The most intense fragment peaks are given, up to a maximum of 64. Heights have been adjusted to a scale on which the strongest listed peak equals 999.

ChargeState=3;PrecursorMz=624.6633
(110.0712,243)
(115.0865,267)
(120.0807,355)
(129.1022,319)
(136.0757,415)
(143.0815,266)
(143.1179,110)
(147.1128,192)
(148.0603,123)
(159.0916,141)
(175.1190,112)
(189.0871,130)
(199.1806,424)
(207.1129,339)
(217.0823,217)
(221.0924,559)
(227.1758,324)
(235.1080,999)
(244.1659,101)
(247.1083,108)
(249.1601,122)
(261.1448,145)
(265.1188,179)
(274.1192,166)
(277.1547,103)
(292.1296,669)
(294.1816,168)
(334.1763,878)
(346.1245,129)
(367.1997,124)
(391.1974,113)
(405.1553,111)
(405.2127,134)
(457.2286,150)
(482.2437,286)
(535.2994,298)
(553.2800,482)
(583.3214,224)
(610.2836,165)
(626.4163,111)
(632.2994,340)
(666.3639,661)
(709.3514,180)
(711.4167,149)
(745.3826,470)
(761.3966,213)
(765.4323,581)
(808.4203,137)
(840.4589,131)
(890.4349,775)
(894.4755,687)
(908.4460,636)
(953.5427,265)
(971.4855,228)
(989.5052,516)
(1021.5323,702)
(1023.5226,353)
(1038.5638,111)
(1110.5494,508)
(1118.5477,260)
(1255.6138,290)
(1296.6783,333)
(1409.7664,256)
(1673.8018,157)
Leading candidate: EYGLIDEVLEKPNQPK, probability 90%
Molecular formula: C84H134N20O28
Calculated monoisotopic mass: 1870.9676 Da
Share of listed intensity explained: 13%
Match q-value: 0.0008
Observed mass: 1870.968 Da
Order taken from the database: E1-L4, D6-V8, P12-Q14
Annotation: 136.0757 [imm Y], 1296.6783 [y11], 129.1022 [y1-H2O], 953.5427 [y8], 1409.7664 [y12], 583.3214 [y5], 147.1128 [y1], 265.1188 [a2], 711.4167 [y6], 840.4589 [y7], 244.1659 [y2]
Likely interfering peptide: LILYLAEQER, 2+, precursor 624.35. Ions: 175.1190 [y1], 227.1758 [b2], 632.2994 [y5], 745.3826 [y6], 908.4460 [y7], 1021.5323 [y8]

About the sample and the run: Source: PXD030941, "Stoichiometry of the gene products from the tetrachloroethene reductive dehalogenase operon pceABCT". Digestion: trypsin. Analysis was carried out on Orbitrap Exploris 480.